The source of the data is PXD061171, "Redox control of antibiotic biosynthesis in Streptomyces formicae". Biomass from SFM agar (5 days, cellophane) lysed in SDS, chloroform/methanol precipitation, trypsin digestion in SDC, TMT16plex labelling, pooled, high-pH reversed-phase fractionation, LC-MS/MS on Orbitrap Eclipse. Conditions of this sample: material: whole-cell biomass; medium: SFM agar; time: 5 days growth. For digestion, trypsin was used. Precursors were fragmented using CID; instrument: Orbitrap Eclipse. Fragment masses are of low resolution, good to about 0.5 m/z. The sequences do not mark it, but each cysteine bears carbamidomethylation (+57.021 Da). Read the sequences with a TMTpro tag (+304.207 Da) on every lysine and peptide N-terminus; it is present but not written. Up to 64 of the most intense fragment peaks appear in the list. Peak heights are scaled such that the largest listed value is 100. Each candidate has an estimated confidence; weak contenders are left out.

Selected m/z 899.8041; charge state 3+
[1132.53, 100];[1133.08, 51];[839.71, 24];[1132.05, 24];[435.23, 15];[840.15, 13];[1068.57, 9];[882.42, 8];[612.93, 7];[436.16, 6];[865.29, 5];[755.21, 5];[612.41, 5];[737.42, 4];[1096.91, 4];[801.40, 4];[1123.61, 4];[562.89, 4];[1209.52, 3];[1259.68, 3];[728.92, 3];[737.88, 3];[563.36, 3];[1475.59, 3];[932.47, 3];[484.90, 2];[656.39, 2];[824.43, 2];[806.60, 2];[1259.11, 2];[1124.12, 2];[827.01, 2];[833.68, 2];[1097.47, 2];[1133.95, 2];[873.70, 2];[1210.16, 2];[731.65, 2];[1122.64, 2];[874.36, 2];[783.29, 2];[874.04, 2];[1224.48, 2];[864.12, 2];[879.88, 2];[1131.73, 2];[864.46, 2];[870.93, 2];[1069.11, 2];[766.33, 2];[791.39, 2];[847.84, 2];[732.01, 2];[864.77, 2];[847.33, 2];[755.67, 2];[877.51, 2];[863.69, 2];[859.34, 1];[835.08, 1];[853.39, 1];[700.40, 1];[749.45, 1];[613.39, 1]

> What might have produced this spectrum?
RAPILIGVVSYGDGCGSQGAPGVY (confident)

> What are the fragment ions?
* 435.23 = y4
* 563.36 = y6
* 484.90 = b6++
* 562.89 = b8++
* 737.42 = b11++
* 1132.53 = b20++
* 436.16 = y4 isotope

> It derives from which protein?
Secreted trypsin-like serine protease (KY5_4673c, A0A291QDB6), residues 242 to 265.

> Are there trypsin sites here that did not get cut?
Count: 1. Location: after R1.

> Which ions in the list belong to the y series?
y4 and y6.

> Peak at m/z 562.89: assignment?
m/z 562.89 = b8++; the first 8 residues (RAPILIGV), charge 2+.